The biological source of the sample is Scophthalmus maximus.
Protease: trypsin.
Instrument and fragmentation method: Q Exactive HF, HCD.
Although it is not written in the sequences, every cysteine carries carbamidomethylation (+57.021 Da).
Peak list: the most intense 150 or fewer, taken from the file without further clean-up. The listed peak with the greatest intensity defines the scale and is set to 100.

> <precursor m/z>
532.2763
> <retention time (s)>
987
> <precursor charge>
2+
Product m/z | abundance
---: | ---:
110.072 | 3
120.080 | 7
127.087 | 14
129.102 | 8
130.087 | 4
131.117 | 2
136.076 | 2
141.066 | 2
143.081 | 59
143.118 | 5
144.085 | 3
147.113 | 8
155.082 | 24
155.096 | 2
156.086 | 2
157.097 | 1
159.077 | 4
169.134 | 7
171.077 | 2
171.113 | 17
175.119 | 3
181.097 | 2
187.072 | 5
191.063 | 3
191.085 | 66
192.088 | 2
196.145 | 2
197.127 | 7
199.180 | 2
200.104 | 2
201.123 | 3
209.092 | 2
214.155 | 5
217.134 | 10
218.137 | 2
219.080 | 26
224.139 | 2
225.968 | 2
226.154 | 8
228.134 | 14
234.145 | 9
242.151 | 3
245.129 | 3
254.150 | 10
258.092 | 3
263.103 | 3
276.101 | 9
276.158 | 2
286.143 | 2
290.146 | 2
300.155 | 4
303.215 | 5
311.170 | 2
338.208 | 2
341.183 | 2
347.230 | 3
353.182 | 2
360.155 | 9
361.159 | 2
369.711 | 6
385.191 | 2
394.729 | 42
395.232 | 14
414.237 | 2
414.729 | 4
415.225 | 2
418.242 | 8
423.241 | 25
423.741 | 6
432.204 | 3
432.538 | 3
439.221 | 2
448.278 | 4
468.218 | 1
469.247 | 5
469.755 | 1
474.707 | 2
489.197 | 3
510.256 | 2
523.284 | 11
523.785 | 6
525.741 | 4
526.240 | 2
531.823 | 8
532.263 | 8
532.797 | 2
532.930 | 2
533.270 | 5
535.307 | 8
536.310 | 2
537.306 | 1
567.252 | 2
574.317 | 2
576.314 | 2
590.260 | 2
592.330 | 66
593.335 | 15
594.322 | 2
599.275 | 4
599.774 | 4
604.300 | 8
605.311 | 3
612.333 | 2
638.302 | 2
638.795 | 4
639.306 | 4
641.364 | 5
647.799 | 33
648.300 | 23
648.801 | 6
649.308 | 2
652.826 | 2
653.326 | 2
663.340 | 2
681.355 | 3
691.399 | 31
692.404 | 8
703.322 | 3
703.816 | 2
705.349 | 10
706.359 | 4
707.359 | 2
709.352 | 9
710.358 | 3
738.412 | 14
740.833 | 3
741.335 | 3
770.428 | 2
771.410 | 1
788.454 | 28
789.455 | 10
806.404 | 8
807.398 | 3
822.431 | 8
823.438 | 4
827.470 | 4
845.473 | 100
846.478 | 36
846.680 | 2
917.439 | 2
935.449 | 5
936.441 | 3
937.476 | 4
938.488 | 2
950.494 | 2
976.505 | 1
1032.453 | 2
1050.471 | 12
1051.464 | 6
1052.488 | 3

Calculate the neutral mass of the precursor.
That works out to 1062.538 Da: (m/z − 1.00728) × 2.

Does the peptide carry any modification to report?
Modifications to report: none.

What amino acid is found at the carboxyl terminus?
Lysine (K)

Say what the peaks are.
y9 (845.473) | y6 (592.330) | a2 (191.085) | y8 2+ (394.729) | y9 M+1 (846.478) | y7 (691.399) | y8 (788.454) | b2 (219.080) | y9 2+ (423.241) | GP internal (155.082) | y6 M+1 (593.335) | y8 2+ M+1 (395.232) | GP-CO internal (127.087) | GPV internal (254.150) | y8 M+1 (789.455) | b3 (276.101) | y2 (234.145) | y1 (147.113) | y5 (535.307) | y1-H2O (129.102) | y7 M+1 (692.404) | PV-CO internal (169.134) | PV internal (197.127) | y9 2+ M+1 (423.741) | y9-H2O (827.470) | y1-NH3 (130.087) | y9-NH3 2+ (414.729) | y4 (448.278) | LS internal (201.123) | y3 (347.230) | b3-H2O (258.092) | y5 M+1 (536.310) | a2 M+1 (192.088) | b10 (917.439) | GP internal M+1 (156.086) | y6-H2O (574.317) | y9-H2O 2+ (414.237) | PVGS internal (341.183) | MGPV internal (385.191) | GPVG internal (311.170) | y10 (976.505) | VG internal (157.097)

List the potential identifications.
SMGPVGSTLSK
Estimated confidence: high, 99%

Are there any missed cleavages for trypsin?
The peptide contains none.

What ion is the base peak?
m/z 845.473 is y9: the last 9 residues (GPVGSTLSK), charge 1+.

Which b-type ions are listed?
b2, b3 and b10.

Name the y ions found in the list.
y1, y2, y3, y4, y5, y6, y7, y8, y9 and y10.